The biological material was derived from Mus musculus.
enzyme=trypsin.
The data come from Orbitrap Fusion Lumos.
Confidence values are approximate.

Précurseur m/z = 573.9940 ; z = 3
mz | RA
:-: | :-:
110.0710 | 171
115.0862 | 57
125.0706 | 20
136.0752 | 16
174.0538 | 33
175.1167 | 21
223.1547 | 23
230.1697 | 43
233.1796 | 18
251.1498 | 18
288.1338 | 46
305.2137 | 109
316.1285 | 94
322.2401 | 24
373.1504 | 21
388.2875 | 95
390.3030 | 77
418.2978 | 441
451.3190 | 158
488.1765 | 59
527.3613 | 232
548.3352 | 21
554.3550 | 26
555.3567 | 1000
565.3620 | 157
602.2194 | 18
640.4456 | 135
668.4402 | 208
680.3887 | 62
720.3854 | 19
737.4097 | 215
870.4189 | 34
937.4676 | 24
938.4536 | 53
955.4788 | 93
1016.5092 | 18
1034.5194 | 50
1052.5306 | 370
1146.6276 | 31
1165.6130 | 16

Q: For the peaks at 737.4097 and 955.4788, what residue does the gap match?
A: The two peaks differ by 218.0691; this matches tryptophan (W) with dioxidation, residue mass 218.0691.

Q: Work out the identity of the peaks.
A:
- 110.07: immonium H
- 223.15: internal-HI-CO
- 251.15: internal-HI
- 288.13: internal-PW[Dioxidation]-CO
- 305.21: whole tag
- 316.13: internal-PW[Dioxidation]
- 373.15: internal-PW[Dioxidation]G
- 390.30: a1
- 418.30: b1
- 451.32: y1
- 488.18: internal-PW[Dioxidation]GD
- 527.36: a2
- 548.34: y2-NH3
- 555.36: b2
- 565.36: y2
- 602.22: internal-PW[Dioxidation]GDN
- 640.45: a3
- 668.44: b3
- 680.39: y3
- 720.39: y4-NH3
- 737.41: y4
- 937.47: y5-H2O
- 938.45: y5-NH3
- 955.48: y5
- 1034.52: y6-H2O
- 1052.53: y6
- 1165.61: y7

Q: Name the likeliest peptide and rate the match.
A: [TMTpro]-LHIPW[Dioxidation]GDNK[TMTpro]
Conf.: 90%
Runners-up: none in contention

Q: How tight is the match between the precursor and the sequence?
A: Using the theoretical m/z of 573.9940, one obtains an error of 0.0 ppm.

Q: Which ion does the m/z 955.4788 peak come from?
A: At m/z 955.4788: y5, corresponding to the last 5 residues (WGDNK), charge 1+.

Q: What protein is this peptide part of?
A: Guanine nucleotide-binding protein subunit alpha-13 (Gna13, P27601), residues 106 to 114.

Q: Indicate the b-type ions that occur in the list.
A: b1, b2 and b3.